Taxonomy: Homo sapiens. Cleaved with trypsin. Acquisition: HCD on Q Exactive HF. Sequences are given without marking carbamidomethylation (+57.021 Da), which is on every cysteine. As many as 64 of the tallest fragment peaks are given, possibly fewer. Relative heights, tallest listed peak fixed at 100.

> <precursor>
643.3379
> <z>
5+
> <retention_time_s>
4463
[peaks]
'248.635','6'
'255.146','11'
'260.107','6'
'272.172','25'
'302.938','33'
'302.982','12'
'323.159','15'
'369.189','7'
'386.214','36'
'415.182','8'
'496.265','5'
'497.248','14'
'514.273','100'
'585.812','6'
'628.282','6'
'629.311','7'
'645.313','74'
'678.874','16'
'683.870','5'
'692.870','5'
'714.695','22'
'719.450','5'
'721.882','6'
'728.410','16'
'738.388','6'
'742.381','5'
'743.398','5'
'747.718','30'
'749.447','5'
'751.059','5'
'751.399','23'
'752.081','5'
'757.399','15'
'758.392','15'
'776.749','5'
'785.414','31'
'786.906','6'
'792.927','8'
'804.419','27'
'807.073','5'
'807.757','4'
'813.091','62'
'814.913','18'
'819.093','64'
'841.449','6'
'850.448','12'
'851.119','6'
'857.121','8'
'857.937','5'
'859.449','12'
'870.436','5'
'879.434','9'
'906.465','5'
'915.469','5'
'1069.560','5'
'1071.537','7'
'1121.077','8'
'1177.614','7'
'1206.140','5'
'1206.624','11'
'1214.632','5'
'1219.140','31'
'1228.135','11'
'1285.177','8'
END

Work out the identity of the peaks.
255.146: y_2-NH3
260.107: int(MQ)
272.172: y_2
323.159: y_5^2
369.189: y_3-NH3
386.214: y_3
415.182: b_4
496.265: y_4-H2O
497.248: y_4-NH3
514.273: y_4
585.812: b_11^2
628.282: y_5-NH3
629.311: b_6
645.313: y_5
678.874: y_11^2
683.870: b_13-H2O^2
692.870: b_13^2
714.695: b_19^3
728.410: y_12^2
747.718: b_20^3
757.399: b_7
758.392: y_6
785.414: b_21^3
792.927: y_13^2
814.913: b_15^2
819.093: b_22^3
841.449: y_7-H2O
850.448: y_14^2
859.449: y_7
870.436: b_16-H2O^2
879.434: b_16^2
906.465: y_15-NH3^2
1071.537: b_19^2
1121.077: b_20^2
1177.614: b_21^2
1219.140: b_22-H2O^2
1228.135: b_22^2

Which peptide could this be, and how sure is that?
ADIDLTKRAGELTEDEVERVITIMQNPR
How sure: 99%
Could also be: n/a

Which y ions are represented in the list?
y2, y3, y4, y5, y6, y7, y11, y12, y13 and y14.

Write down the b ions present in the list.
b4, b6, b7, b11, b13, b15, b16, b19, b20, b21 and b22.

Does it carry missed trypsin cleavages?
Uncut after K7, R8 and R19; total 3.